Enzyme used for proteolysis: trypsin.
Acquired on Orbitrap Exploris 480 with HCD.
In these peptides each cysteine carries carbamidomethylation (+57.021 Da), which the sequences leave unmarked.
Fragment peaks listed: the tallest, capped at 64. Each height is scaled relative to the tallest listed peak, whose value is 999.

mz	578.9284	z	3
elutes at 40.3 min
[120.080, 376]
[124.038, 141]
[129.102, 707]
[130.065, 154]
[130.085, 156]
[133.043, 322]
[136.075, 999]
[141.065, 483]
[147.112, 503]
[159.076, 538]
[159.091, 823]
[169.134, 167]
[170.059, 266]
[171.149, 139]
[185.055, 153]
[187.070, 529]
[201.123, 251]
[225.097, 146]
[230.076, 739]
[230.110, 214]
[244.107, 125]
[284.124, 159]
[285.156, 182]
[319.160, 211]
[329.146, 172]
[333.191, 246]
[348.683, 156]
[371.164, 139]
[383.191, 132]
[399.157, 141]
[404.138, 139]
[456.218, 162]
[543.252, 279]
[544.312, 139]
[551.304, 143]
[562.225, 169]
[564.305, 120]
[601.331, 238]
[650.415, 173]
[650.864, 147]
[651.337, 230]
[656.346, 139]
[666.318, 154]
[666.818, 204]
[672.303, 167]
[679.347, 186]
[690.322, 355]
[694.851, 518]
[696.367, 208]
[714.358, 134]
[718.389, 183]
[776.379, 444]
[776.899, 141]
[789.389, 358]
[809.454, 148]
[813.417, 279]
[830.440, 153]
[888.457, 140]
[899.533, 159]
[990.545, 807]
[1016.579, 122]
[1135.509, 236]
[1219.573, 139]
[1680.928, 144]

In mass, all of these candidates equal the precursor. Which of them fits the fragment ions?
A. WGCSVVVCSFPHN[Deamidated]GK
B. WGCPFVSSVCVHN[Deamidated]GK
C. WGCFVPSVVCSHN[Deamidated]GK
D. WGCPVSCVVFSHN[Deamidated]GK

D, sequence WGCPVSCVVFSHN[Deamidated]GK.

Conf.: 95%
Ion assignments:
| m/z | ion |
|---|---|
| 147.112 | y1 |
| 319.160 | y3 |
| 456.218 | y4 |
| 543.252 | y5 |
| 690.322 | y6 |
| 789.389 | y7 |
| 888.457 | y8 |
| 1135.509 | y10 |
| 666.318 | y12²⁺ |
| 244.107 | b2 |
| 404.138 | b3 |
| 129.102 | y1-H2O |
| 130.085 | y1-NH3 |
| 672.303 | y6-H2O |
| 120.080 | immonium F |
| 133.043 | immonium C(cam) |
| 159.091 | immonium W |
| 666.818 | y12²⁺ 13C |